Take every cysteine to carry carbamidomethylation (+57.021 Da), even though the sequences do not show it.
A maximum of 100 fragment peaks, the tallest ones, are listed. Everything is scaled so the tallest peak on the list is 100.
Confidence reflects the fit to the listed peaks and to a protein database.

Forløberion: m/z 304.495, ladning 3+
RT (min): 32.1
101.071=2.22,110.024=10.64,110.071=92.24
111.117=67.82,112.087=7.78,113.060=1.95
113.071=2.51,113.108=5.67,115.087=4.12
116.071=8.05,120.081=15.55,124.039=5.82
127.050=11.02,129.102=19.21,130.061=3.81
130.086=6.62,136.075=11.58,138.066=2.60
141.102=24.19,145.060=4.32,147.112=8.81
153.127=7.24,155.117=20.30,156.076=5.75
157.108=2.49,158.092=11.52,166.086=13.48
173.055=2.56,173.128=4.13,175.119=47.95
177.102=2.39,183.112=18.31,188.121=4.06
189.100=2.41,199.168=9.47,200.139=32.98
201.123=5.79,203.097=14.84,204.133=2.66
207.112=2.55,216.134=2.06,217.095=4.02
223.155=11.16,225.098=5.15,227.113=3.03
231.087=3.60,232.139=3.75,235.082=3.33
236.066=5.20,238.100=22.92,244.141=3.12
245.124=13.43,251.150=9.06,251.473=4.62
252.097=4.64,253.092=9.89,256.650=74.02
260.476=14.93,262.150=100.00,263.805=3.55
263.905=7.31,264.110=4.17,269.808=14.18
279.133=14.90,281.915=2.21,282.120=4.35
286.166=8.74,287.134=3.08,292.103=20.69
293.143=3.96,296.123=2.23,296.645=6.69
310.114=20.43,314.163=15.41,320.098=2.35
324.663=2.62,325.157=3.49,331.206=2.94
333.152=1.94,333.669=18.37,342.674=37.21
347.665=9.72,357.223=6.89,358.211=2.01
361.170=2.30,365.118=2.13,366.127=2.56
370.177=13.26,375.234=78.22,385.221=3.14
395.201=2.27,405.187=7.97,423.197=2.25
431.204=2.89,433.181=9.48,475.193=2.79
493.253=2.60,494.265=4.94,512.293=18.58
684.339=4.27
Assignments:
175.119 y(1)
262.150 y(2)
375.234 y(3)
188.121 y(3)²⁺
512.293 y(4)
256.650 y(4)²⁺
314.163 y(5)²⁺
684.339 y(6)
342.674 y(6)²⁺
157.108 y(1)-H2O
158.092 y(1)-NH3
244.141 y(2)-H2O
245.124 y(2)-NH3
357.223 y(3)-H2O
358.211 y(3)-NH3
333.669 y(6)-H2O²⁺
200.139 a(2)
145.060 internal-GD-CO
173.055 internal-GD
173.128 internal-IS-CO
183.112 internal-IS-H2O
201.123 internal-IS
223.155 internal-HI-CO
225.098 internal-DH-CO
251.150 internal-HI
253.092 internal-DH
310.114 internal-GDH
423.197 internal-IGDH
110.071 imm. H
112.087 imm. R-NH3
Peptide call: NIGDHISR
Estimated probability: 0.99
Runners-up: none found
Modifications: none; Chemical formula: C37H62N14O13; Calculated mass: 910.4621 Da; Intensity explained: 55%; Cleavages seen: 6 of 7; Precursor neutral mass: 910.463 Da; Order not shown by the fragments: N1-I2

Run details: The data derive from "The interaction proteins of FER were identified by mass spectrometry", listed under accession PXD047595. The sample derives from Arabidopsis thaliana. Experimental condition: genotype: FER-GFP transgenic; treatment: FER-GFP pull-down. Proteolysis: trypsin. Run on Q Exactive Plus, fragmented with HCD.